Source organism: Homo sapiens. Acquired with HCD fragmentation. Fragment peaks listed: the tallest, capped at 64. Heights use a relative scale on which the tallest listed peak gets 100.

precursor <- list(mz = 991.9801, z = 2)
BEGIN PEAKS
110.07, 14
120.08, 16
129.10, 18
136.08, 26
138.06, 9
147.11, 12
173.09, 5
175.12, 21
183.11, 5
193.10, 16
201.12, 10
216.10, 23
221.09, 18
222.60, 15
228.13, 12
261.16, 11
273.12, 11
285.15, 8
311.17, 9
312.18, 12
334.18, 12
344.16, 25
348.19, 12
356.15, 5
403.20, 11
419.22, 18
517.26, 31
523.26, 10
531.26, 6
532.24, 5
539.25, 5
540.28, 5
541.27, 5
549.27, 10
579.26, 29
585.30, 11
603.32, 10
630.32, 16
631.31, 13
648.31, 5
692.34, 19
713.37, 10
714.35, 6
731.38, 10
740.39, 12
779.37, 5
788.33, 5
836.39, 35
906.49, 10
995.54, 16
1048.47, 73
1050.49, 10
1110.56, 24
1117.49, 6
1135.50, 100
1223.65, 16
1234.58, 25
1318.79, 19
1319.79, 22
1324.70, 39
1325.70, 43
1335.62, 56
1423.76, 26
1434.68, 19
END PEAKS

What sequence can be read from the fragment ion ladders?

Given a precursor m/z of 991.9801 and a charge of 2+, the neutral mass equals 1981.946 Da.

y series, C-terminal end first, starting from the mass of water plus a proton (19.018):
y1 147.11: +128.09 = K
y 261.16: +114.05 = a mass that would fit N, or G + G
y 348.19: +87.03 = S
y 419.22: +71.03 = A
y 579.26: +160.04 = C(+57.02)
y 692.34: +113.08 = L/I
y 779.37: +87.03 = S
y 836.39: +57.02 = G
y 1048.47: +212.08 = a gap, perhaps D + P
y 1135.50: +87.03 = S
y 1234.58: +99.08 = V
y 1335.62: +101.04 = T
y 1434.68: +99.06 = V
From the last y ion to the whole peptide (MH+): 548.27 = a gap of unknown composition

We read the b series from the N-terminus, starting from a proton (1.007):
b2 221.09: +220.08 = a gap, perhaps G + Y
b3 334.18: +113.09 = L/I
b5 549.27: +215.09 = a gap, perhaps N + T, or Q + S

What the steps support is <gap 220.08>L<gap 215.09>VTVS<gap 212.08>GSLC(cam)AS<gap 114.05>K; they leave the rest open. L stands for leucine or isoleucine, which have the same mass.

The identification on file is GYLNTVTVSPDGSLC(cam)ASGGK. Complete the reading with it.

GY accounts for the 220.08 gap (calc. 220.085).
NT accounts for the 215.09 gap (calc. 215.091).
PD accounts for the 212.08 gap (calc. 212.080).
GG accounts for the 114.05 gap (calc. 114.043).
Its calculated mass is 1981.942 Da, and the precursor gives 1981.946.

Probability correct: 99%
Interpreted peaks: y1 = 147.11, y3 = 261.16, y4 = 348.19, y5 = 419.22, y6 = 579.26, y7 = 692.34, y8 = 779.37, y9 = 836.39, y11 = 1048.47, y12 = 1135.50, y13 = 1234.58, y14 = 1335.62, y15 = 1434.68, b2 = 221.09, b3 = 334.18, b5 = 549.27, y1-H2O = 129.10, y12-H2O = 1117.49, b5-H2O = 531.26, b5-NH3 = 532.24, b6-H2O = 630.32, b6-NH3 = 631.31, b7-H2O = 731.38, a2 = 193.10, TV-H2O internal = 183.11, TV internal = 201.12, NT internal = 216.10, LN internal = 228.13, ASGG internal = 273.12, imm(Y) = 136.08